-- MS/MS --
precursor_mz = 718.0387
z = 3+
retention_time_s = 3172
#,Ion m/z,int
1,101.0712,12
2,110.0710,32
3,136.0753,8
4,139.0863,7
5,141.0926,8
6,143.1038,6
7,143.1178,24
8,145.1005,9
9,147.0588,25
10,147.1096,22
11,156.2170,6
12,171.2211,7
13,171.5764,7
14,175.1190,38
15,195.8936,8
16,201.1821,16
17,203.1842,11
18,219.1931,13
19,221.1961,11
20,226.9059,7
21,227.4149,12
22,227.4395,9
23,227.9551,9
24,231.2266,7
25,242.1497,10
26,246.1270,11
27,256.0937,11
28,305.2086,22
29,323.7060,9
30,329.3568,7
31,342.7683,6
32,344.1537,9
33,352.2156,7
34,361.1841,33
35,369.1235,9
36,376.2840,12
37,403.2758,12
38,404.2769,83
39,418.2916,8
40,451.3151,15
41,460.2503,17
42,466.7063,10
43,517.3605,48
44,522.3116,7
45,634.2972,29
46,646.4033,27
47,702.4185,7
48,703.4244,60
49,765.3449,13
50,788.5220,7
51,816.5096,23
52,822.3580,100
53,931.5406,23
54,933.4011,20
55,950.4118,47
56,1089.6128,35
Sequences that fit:
1. (itraq8)-VIEGLDTGLQGMC(pam)VGER | highly likely
Modifications: an iTRAQ 8-plex tag on the N-terminus and propionamide on C13
Formula: C83[13C]7H154N25[15N]O30S2
Calculated mass: 2151.0971 Da
Precursor error: -1.3 ppm
Intensity explained: 62%
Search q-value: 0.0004
Precursor neutral mass: 2151.094 Da
Order taken from the database: T7-G8, G15-E16
Fragment matches: y1 at 175.12, y3 at 361.18, y4 at 460.25, y5 at 634.30, y6 at 765.34, y7 at 822.36, y8 at 950.41, b1 at 404.28, b2 at 517.36, b3 at 646.40, b4 at 703.42, b5 at 816.51, b6 at 931.54, b8 at 1089.61, y3-NH3 at 344.15, y8-NH3 at 933.40, y8-H2O(2+) at 466.71, a1 at 376.28, a5 at 788.52, LQ internal at 242.15, imm(Q) at 101.07

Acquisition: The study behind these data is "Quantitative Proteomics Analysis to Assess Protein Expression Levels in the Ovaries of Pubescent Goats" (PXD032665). This sample is of Capra hircus origin. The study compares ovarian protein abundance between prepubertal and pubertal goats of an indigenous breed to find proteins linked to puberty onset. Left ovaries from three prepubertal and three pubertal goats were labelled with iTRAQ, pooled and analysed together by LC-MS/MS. Digestion was done with trypsin. Acquisition was done on Q Exactive HF.